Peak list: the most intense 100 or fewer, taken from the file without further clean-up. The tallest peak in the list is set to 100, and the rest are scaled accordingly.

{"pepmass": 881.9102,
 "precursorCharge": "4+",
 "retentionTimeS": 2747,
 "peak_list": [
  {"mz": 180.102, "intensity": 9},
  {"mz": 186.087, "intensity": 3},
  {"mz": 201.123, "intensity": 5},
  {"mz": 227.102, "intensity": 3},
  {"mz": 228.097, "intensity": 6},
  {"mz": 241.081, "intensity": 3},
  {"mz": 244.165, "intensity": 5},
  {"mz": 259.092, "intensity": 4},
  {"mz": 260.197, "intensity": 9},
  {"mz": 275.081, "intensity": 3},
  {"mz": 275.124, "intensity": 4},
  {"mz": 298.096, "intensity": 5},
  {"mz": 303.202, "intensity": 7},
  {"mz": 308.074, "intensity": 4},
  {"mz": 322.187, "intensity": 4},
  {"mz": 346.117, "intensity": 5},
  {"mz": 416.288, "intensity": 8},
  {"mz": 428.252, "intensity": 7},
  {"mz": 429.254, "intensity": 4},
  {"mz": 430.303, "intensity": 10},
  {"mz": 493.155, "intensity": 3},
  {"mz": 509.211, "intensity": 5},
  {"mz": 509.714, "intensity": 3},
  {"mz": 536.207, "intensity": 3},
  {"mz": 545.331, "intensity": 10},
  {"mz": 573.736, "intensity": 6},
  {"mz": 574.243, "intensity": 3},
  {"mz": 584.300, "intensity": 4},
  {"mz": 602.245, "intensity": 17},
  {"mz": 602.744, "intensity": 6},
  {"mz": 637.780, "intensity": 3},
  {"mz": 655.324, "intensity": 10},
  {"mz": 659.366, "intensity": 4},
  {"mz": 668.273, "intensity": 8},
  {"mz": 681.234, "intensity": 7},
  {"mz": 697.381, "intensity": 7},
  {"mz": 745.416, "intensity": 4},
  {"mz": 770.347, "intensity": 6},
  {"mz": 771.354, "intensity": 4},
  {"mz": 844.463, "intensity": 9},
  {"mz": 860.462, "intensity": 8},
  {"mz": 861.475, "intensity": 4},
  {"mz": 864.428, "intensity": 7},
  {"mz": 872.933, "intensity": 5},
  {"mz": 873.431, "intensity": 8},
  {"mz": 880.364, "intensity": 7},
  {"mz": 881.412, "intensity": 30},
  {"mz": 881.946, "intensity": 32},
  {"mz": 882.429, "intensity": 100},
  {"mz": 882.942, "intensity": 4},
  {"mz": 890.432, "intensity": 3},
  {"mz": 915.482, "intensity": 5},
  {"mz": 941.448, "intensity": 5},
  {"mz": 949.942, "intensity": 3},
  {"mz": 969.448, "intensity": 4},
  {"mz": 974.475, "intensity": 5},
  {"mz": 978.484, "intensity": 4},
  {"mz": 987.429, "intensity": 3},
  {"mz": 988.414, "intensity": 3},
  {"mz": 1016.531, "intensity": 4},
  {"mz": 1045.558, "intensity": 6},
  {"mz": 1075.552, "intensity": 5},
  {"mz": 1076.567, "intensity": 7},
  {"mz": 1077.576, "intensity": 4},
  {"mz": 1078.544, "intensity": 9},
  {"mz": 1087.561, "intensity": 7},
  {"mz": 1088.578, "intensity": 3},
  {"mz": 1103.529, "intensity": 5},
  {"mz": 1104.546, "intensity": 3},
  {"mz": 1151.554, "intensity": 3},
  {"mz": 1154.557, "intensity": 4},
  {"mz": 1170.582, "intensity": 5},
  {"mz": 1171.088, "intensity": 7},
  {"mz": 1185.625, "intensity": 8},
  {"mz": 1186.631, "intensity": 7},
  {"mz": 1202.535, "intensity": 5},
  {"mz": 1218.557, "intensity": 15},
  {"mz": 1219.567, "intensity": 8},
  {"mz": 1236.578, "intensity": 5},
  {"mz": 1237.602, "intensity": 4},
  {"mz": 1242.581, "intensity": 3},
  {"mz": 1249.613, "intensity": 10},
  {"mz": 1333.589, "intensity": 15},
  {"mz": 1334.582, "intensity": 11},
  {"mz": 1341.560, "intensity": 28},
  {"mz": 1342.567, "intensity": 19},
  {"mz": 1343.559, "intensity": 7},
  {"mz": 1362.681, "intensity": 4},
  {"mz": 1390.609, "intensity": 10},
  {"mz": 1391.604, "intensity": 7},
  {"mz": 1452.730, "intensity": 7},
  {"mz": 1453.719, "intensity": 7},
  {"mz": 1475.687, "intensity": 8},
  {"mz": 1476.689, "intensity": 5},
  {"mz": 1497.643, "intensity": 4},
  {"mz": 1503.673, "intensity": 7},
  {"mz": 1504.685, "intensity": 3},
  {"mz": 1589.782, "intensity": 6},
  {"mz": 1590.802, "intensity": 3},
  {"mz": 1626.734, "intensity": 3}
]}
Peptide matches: {"TSM(ox)C(cam)NAMEDMGLVIEVHHHEVATAGQNEIGVK isolated at M+1": 0.90}
Molecular formula: C145H235N43O51S4 | Bond coverage: 11 of 31 | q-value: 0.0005 | Observed mass: 3523.612 Da (M+1 peak) | Order not fixed by the main ion series: T1-A6, M7-H17, H19-V21, G25-Q26, G30-K32
Assignments:
y3 303.202
y4 416.288
y5 545.331
y6 659.366
b6 681.234
y8 844.463
y9 915.482
y10 1016.531
y20-17^2+ 1075.552
y11 1087.561
y14 1452.730
y15 1589.782

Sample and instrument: Cleavage enzyme: trypsin. The mass spectrometer used was Q Exactive, with HCD as the fragmentation method.